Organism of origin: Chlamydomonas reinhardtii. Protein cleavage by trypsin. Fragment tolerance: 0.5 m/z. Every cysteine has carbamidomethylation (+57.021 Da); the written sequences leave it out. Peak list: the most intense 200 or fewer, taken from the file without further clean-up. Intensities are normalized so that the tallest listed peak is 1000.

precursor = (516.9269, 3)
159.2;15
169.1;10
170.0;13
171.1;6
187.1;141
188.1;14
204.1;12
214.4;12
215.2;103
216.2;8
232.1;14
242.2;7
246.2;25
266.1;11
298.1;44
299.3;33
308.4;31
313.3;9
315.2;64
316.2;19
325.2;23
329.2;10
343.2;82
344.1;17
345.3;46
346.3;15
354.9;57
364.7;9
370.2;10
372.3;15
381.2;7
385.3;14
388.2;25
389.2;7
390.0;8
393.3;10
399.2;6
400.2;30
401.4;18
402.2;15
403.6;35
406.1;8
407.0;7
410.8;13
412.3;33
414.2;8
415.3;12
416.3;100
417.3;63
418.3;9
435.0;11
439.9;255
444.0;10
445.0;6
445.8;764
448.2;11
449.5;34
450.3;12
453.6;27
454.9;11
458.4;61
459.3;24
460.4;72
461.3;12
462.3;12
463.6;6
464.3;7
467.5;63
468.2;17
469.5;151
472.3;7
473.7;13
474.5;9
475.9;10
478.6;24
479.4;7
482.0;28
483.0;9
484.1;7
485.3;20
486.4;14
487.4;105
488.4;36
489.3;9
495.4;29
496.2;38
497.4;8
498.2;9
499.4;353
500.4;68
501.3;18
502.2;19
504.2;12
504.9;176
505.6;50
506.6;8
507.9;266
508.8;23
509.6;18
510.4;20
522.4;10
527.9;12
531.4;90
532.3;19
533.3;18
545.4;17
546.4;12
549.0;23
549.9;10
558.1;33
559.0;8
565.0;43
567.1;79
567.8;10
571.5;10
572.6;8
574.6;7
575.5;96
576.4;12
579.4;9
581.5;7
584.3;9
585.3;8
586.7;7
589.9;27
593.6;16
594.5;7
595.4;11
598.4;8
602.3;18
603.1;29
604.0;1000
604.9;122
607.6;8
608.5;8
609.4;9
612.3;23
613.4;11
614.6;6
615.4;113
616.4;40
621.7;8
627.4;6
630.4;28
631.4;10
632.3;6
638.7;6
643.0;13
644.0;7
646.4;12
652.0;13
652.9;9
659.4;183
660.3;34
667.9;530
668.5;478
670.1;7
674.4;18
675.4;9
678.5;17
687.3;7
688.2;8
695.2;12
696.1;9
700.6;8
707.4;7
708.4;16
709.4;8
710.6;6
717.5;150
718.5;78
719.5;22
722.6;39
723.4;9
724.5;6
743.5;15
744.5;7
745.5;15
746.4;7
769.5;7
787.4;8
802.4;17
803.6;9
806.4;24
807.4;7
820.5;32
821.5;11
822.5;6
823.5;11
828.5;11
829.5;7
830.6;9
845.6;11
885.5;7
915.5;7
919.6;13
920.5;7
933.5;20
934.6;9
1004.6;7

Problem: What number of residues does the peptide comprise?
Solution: 14 residues in total.

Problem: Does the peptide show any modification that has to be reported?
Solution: Nope.

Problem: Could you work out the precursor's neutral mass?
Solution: 1547.759 Da [(m/z − 1.00728) × 3].

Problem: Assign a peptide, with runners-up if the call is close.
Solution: DVQGLVNDYKANGR
ID confidence: 0.99
Other possibilities: none in contention

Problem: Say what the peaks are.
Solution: 187.1 -> a2 | 215.2 -> b2 | 315.2 -> a3 | 325.2 -> b3-H2O | 343.2 -> b3 | 445.8 -> y12(3+) | 469.5 -> y8(2+) | 496.2 -> b5-NH3 | 497.4 -> b5-NH3 isotope | 575.5 -> y10(2+) | 604.0 -> y11(2+) | 612.3 -> b6 | 613.4 -> b6 isotope | 659.4 -> b12(2+) | 667.9 -> y12(2+) | 717.5 -> y13(2+)

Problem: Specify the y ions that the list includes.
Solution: y8, y10, y11, y12 and y13.